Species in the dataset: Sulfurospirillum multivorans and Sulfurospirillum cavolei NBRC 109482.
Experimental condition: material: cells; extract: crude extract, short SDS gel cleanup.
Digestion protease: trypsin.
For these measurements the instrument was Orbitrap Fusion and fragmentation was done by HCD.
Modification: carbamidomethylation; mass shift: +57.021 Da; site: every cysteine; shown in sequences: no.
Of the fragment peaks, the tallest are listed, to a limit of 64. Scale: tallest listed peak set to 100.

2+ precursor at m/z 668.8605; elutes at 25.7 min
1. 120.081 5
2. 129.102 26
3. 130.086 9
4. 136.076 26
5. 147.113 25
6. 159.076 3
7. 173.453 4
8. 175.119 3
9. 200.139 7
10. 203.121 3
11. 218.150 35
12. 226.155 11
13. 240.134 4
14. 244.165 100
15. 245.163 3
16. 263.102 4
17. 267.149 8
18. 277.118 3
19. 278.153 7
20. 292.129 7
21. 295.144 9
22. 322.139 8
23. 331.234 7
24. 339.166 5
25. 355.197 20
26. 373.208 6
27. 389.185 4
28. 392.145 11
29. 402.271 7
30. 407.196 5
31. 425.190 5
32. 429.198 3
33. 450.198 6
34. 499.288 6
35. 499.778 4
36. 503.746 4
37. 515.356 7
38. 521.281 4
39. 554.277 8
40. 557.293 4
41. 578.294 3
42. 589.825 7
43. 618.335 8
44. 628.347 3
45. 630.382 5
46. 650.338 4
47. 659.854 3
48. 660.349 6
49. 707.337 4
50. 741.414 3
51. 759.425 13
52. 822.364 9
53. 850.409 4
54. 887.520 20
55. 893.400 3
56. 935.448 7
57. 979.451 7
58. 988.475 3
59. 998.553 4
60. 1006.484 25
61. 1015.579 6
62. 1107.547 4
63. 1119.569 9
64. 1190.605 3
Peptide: TGYQKEDIAIAK (very high, 99%)
Molecular formula: C59H97N15O20 | Calculated mass: 1335.7034 Da | Matched intensity: 55% | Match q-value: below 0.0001 | Protein match: ABC transporter membrane fusion protein, PltH-like (SMUL_1320, A0AA86AN96) | Organism: Sulfurospirillum multivorans | Order not fixed by the main ion series: none
Peaks accounted for: 129.102 -> y1-H2O, 130.086 -> y1-NH3, 136.076 -> immonium Y, 147.113 -> y1, 159.076 -> b2, 200.139 -> y2-H2O, 218.150 -> y2, 292.129 -> internal YQ, 322.139 -> b3, 331.234 -> y3, 402.271 -> y4, 429.198 -> internal EDIA, 450.198 -> b4, 499.288 -> y9-H2O^2+, 499.778 -> y9-NH3^2+, 503.746 -> b9^2+, 515.356 -> y5, 578.294 -> b5, 589.825 -> y10^2+, 618.335 -> y11^2+, 630.382 -> y6, 659.854 -> parent-H2O^2+, 660.349 -> parent-NH3^2+, 707.337 -> b6, 741.414 -> y7-H2O, 759.425 -> y7, 822.364 -> b7, 887.520 -> y8, 935.448 -> b8, 988.475 -> b9-H2O, 998.553 -> y9-NH3, 1006.484 -> b9, 1015.579 -> y9, 1119.569 -> b10, 1190.605 -> b11